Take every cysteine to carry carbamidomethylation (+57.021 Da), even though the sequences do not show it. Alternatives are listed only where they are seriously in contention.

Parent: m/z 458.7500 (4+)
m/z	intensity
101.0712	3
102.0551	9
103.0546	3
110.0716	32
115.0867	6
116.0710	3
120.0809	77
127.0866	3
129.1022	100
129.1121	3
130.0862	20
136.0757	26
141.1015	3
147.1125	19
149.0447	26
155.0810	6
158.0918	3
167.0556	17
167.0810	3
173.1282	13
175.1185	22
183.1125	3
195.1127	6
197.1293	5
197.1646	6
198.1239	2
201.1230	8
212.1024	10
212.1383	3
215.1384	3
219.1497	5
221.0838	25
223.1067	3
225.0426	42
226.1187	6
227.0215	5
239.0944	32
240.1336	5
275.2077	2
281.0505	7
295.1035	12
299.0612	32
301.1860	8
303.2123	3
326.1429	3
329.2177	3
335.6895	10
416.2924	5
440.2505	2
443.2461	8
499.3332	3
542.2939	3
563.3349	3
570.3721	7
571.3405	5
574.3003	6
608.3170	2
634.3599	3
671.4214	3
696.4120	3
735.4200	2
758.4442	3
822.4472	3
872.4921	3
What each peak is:
Imm-E	102.0551
y1-H2O	129.1022
Imm-R	129.1121
y1-NH3	130.0862
y1	147.1125
b2-H2O	198.1239
y2	303.2123
b3	329.2177
y3	416.2924
b4-H2O	440.2505
y4-CH4SO	499.3332
y10-CH4SO++	542.2939
y4	563.3349
y5-CH4SO	570.3721
b5	571.3405
y10++	574.3003
y5	634.3599
y6-CH4SO	671.4214
y6	735.4200
y7-CH4SO	758.4442
y7	822.4472
y8-CH4SO	872.4921
Best match: KSLELNPNNSTAM(+15.99)LRK
How sure: 0.90
PTMs: oxidation on M13
Molecular formula: C76H134N24O26S
Calculated mass: 1830.9622 Da
Precursor error: +4.7 ppm
Intensity explained: 30%
Bonds covered: 10 of 15
Protein match: Protein SGT1 homolog (SUGT1, Q9Y2Z0)
Species: Homo sapiens
Measured neutral mass: 1830.971 Da

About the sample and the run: organism=Homo sapiens. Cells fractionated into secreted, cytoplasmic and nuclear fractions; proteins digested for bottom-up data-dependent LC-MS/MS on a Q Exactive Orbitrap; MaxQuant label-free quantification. Recorded for this sample: material: primary fibroblasts; treatment: untreated control; extract: cytoplasmic fraction; method: LC-MS/MS data-dependent, Q Exactive, label-free. The peptides come from proteins digested with trypsin. The data were collected using HCD fragmentation.